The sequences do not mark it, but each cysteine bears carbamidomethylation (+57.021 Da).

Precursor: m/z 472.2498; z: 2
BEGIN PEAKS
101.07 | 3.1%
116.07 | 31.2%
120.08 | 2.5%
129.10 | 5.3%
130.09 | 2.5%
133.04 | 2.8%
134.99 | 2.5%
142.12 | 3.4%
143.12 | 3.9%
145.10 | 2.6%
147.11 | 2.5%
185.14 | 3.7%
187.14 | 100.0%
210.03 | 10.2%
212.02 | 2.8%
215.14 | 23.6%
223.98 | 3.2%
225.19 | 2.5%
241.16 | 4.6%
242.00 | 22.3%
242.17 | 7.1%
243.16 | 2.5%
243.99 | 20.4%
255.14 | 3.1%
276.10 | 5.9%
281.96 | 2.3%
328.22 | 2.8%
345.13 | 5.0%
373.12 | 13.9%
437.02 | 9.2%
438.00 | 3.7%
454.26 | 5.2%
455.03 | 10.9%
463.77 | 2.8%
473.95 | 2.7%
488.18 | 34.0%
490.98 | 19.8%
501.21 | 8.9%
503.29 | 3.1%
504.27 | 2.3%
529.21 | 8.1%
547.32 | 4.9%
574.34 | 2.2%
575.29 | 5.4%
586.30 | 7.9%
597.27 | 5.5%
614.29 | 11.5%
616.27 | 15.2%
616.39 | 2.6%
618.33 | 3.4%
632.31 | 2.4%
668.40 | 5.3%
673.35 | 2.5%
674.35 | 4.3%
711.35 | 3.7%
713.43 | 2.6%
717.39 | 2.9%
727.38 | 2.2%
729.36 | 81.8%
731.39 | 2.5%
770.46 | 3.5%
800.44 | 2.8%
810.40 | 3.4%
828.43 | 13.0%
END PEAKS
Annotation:
- y1, 116.07
- imm. C(cam), 133.04
- a2, 187.14
- b2, 215.14
- y2, 276.10
- b3, 328.22
- y3-H2O, 373.12
- internal LKPD, 454.26
- y4, 488.18
- internal KPDC, 501.21
- y5, 616.27
- b6, 668.40
- y6-H2O, 711.35
- y6, 729.36
- a7, 800.44
- b7, 828.43
Match: TILKPDCP
ID confidence: very high, 98%
Theoretical neutral mass: 942.4845 Da
Mass error: +0.6 ppm
Share of listed intensity explained: 58%
Bonds covered: 5 of 7
Residues the ladder does not order: T1-I2, P5-D6

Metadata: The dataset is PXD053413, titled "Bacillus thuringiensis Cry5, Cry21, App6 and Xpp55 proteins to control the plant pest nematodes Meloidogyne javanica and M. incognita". The sample analysed here came from Bacillus thuringiensis. The study tested the toxicity of Bacillus thuringiensis crystal proteins (Cry5, Cry21, App6, Xpp55) against the root-knot nematodes Meloidogyne javanica and M. incognita, in vitro and in planta with wild Bt strains. A single proteomic run was acquired, probably to identify the crystal proteins of a Bt strain. Protein (10 µg) reduced with DTT, alkylated with iodoacetamide, trypsin digested; nanoLC on C18 (7–40% acetonitrile, 20 min) with data-dependent acquisition on a TripleTOF 6600plus. Digestion enzyme: trypsin. Mass spectrometer used: TripleTOF 6600.